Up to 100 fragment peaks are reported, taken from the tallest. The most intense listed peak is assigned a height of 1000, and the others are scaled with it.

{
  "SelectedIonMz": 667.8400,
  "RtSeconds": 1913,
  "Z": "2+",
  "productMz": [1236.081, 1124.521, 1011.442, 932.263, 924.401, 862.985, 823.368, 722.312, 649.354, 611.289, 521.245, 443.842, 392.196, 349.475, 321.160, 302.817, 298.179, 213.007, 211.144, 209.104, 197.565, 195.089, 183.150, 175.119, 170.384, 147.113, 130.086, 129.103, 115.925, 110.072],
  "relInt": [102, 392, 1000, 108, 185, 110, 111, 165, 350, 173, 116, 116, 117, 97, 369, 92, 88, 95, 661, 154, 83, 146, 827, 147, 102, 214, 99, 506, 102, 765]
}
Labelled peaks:
ion	m/z
y1	147.113
y2	321.160
y3	392.196
y4	521.245
y6	722.312
y7	823.368
y8	924.401
y9	1011.442
y10	1124.521
y11^2+	611.289
b2	211.144
y1-H2O	129.103
y1-NH3	130.086
a2	183.150
Interpretation: LPLSTTSNEAC[+71.0371]K
Estimated probability: 90%
Calculated monoisotopic mass: 1333.6548 Da
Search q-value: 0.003
Taxon: Homo sapiens
Neutral mass: 1333.665 Da
Stretches of unproven order: S7-N8

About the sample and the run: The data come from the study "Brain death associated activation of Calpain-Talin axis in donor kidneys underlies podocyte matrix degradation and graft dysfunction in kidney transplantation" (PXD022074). This one is from Homo sapiens. Recorded for this sample: run type: fraction series; material: kidney cortex biopsy, pooled; fraction: gel slice 14. The proteins underwent trypsin digestion. The mass spectrometer used for acquisition was Q Exactive HF.